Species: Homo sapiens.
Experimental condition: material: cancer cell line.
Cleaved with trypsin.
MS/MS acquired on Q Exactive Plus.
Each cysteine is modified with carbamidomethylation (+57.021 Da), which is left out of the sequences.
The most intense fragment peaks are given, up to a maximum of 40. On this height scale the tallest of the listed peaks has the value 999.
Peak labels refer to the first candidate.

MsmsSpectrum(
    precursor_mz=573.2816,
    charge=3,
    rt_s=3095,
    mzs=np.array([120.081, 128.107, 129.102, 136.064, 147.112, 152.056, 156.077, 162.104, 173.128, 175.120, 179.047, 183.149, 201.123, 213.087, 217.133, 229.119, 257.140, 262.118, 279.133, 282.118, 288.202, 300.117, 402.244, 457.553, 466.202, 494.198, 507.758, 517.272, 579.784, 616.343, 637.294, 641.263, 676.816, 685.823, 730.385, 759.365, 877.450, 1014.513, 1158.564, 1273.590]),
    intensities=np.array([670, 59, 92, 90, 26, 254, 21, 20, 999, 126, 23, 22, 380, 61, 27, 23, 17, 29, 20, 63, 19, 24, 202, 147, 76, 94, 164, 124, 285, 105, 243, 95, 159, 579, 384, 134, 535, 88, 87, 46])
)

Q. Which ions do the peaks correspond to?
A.
175.120: y1
288.202: y2
402.244: y3
517.272: y4
616.343: y5
730.385: y6
877.450: y7
1014.513: y8
507.758: y8++
1158.564: y10
579.784: y10++
1273.590: y11
637.294: y11++
685.823: y12++
457.553: y12+++
759.365: y13++
201.123: b2
676.816: y12-H2O++
173.128: a2
213.087: internal-PD
262.118: internal-FN
282.118: internal-SGH
300.117: internal-PDS
494.198: internal-PDSGH
641.263: internal-PDSGHF
120.081: Imm-F

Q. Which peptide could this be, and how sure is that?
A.
1. SIFPDSGHFNVDNIR - 99%